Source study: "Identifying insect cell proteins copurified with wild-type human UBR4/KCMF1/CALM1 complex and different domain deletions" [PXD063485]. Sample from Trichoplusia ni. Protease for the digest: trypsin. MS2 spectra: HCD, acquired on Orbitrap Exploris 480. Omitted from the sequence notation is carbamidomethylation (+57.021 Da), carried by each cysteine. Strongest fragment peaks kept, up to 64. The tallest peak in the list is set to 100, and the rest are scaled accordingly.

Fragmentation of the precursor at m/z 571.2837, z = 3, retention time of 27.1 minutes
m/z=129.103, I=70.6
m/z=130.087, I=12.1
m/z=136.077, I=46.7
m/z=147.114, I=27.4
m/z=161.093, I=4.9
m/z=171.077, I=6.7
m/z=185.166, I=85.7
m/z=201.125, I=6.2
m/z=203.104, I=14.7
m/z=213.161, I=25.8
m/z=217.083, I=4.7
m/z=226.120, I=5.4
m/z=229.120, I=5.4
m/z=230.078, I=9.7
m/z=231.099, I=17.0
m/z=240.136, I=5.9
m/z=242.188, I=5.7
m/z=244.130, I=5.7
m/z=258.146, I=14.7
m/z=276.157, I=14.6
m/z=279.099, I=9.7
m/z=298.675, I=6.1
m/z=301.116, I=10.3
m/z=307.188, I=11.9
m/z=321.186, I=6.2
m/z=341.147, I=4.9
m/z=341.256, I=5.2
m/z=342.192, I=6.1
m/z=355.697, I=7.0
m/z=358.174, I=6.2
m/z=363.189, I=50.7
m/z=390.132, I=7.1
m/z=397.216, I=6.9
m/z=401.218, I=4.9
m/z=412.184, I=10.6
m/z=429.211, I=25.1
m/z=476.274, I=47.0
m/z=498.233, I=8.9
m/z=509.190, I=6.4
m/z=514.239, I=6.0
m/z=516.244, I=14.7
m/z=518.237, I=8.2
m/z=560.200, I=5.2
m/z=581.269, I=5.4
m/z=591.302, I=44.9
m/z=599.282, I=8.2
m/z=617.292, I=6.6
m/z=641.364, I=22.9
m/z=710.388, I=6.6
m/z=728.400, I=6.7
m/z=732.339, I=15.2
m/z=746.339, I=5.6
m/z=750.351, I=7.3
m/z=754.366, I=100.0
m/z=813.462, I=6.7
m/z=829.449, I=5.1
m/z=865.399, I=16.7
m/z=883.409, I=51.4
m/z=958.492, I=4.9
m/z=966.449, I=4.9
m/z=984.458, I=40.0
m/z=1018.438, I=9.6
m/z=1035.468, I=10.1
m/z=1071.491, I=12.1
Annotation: 147.114 [y1 +K] | 276.157 [y2 +E] | 363.189 [y3 +S] | 476.274 [y4 +L] | 591.302 [y5 +D] | 754.366 [y6 +Y] | 883.409 [y7 +E] | 984.458 [y8 +T] | 1071.491 [y9 +S] | 750.351 [y13(2+)] | 213.161 [b2 +VI] | 341.256 [b3 +K] | 641.364 [b6 +N(+0.98)NA] | 321.186 [b6(2+)] | 728.400 [b7 +S] | 829.449 [b8 +T] | 958.492 [b9 +E] | 129.103 [y1-H2O] | 130.087 [y1-NH3] | 258.146 [y2-H2O] | 865.399 [y7-H2O] | 966.449 [y8-H2O] | 710.388 [b7-H2O] | 355.697 [b7-H2O(2+)] | 185.166 [a2] | 201.125 [internal LS] | 203.104 [internal TE-CO] | 217.083 [internal SE] | 229.120 [internal DL] | 230.078 [internal N(+0.98)N] | 231.099 [internal TE] | 242.188 [internal IK] | 244.130 [internal KN(+0.98)] | 279.099 [internal YD] | 301.116 [internal N(+0.98)NA] | 358.174 [internal KN(+0.98)N] | 429.211 [internal KN(+0.98)NA] | 509.190 [internal TEYD] | 136.077 [Y immonium]
Top candidate: VIKN(+0.98)NASTEYDLSEK
Confidence in the match: 65%
Not ruled out: VIKNN(+0.98)ASTEYDLSEK 30%
Measured neutral mass: 1710.829 Da